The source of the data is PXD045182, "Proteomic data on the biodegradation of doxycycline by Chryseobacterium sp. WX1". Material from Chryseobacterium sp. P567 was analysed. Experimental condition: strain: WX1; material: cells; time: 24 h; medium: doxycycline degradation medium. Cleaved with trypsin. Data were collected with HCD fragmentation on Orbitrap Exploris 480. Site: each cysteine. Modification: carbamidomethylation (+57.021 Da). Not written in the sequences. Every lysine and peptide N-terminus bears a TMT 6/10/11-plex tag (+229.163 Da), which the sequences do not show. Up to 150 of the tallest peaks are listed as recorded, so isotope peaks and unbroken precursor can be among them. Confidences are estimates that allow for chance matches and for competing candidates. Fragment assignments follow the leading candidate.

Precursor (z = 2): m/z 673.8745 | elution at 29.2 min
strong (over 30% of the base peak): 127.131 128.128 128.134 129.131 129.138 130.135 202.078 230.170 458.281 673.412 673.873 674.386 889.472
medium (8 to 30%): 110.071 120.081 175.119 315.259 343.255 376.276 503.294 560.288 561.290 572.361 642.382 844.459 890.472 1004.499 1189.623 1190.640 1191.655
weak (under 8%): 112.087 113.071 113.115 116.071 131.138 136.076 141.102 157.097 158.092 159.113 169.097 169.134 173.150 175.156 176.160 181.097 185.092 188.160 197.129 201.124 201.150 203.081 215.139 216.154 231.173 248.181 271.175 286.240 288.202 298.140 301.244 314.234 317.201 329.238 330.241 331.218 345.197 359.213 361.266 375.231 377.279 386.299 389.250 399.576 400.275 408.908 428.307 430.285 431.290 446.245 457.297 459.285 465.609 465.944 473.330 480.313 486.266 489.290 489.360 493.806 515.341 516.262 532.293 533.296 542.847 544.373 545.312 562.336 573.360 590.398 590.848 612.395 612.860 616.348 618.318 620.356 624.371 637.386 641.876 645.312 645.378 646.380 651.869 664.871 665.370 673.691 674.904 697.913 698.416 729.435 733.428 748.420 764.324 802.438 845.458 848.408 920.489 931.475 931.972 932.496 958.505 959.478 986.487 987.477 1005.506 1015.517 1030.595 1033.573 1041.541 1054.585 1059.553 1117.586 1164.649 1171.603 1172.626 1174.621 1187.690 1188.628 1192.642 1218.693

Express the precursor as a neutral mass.
1345.734 Da = 2 × (m/z − 1.00728).

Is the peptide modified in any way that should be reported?
Yes - deamidation on N2.

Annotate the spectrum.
[(175.119, "y1 +R"), (288.202, "y2 +L"), (389.250, "y3 +T"), (503.294, "y4 +N"), (618.318, "y5 +D"), (802.438, "y7 +AL"), (889.472, "y8 +S"), (1004.499, "y9 +N[Deamidated]"), (343.255, "b1 +I"), (458.281, "b2 +N[Deamidated]"), (545.312, "b3 +S"), (616.348, "b4 +A"), (729.435, "b5 +L"), (844.459, "b6 +D"), (958.505, "b7 +N"), (1059.553, "b8 +T"), (1172.626, "b9 +L"), (158.092, "y1-NH3"), (271.175, "y2-NH3"), (486.266, "y4-NH3"), (986.487, "y9-H2O"), (987.477, "y9-NH3"), (1041.541, "b8-H2O"), (315.259, "a1"), (430.285, "a2"), (664.871, "parent-H2O++"), (673.873, "parent++"), (112.087, "imm. R-NH3"), (230.170, "intact tag"), (127.131, "reporter"), (128.128, "reporter"), (128.134, "reporter"), (129.131, "reporter"), (129.138, "reporter"), (130.135, "reporter"), (131.138, "reporter"), (231.173, "intact tag isotope"), (459.285, "b2 isotope"), (665.370, "parent-H2O++ isotope"), (845.458, "b6 isotope"), (890.472, "y8 isotope"), (1005.506, "y9 isotope")]

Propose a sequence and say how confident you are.
IN[Deamidated]SALDNTLR
Confidence: very high
Other contenders: none found